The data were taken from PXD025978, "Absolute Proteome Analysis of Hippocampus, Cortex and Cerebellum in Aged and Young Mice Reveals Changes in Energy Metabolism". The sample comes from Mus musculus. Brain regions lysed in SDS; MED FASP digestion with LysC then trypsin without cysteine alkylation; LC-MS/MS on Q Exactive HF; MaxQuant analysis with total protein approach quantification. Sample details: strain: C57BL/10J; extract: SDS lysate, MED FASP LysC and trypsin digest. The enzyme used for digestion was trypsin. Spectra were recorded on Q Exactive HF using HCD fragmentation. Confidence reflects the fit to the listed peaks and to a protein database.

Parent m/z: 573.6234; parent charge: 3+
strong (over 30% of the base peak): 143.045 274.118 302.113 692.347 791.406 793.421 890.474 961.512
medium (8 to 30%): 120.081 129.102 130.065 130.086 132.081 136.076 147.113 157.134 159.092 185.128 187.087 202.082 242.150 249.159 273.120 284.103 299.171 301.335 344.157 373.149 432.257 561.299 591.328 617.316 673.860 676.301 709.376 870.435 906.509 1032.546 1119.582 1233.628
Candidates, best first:
* DWALNSAAVVMEERK (near certain)
Chemical formula: C74H119N21O24S | Cleavages seen: 11 of 14 | Protein: Centrosomal protein of 170 kDa (Cep170, Q6A065) | Protein positions: 544-558 | Neutral mass: 1717.848 Da
Peak labels:
| m/z | ion |
|---|---|
| 129.10 | y1-H2O |
| 130.09 | y1-NH3 |
| 147.11 | y1 |
| 157.13 | int(AL-CO) |
| 159.09 | imm. W |
| 185.13 | int(AL) |
| 202.08 | int(NS) |
| 242.15 | int(AAV) |
| 273.12 | int(NSA) |
| 274.12 | a2 |
| 284.10 | b2-H2O |
| 299.17 | int(ALN) |
| 302.11 | b2 |
| 344.16 | int(NSAA) |
| 373.15 | b3 |
| 432.26 | y3 |
| 561.30 | y4 |
| 617.32 | y11²⁺ |
| 673.86 | y12²⁺ |
| 709.38 | y13²⁺ |
| 791.41 | y6 |
| 890.47 | y7 |
| 961.51 | y8 |
| 1032.55 | y9 |
| 1119.58 | y10 |
| 1233.63 | y11 |